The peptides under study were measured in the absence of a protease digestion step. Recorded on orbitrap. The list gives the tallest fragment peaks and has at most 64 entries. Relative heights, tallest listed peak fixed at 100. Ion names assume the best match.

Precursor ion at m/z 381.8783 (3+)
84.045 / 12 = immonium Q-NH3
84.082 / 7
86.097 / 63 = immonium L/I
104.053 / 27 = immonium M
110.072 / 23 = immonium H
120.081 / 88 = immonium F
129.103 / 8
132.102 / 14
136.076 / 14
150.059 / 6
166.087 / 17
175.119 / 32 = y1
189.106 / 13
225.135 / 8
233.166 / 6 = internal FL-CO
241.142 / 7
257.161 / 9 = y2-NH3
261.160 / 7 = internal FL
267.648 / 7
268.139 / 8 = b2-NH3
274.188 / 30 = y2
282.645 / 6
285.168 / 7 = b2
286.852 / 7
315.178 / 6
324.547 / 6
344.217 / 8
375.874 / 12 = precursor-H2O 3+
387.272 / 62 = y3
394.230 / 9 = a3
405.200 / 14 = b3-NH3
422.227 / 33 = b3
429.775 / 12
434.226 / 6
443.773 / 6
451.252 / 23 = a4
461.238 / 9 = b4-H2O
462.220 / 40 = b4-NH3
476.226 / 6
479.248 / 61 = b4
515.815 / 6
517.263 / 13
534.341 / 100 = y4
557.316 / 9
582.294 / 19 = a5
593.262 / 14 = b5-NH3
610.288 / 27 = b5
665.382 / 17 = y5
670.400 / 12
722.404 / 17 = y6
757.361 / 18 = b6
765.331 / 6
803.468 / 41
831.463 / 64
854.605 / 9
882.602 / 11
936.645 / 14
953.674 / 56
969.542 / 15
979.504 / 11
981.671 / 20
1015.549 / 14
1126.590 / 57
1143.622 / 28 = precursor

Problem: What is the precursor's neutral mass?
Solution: 1142.613 Da, which is the difference m/z − 1.00728 multiplied by 3.

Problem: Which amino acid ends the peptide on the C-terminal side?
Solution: It is arginine (R).

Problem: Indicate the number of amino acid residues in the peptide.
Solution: Its length is 9 residues.

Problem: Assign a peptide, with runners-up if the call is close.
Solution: QRHGMFLVR
Confidence: 99%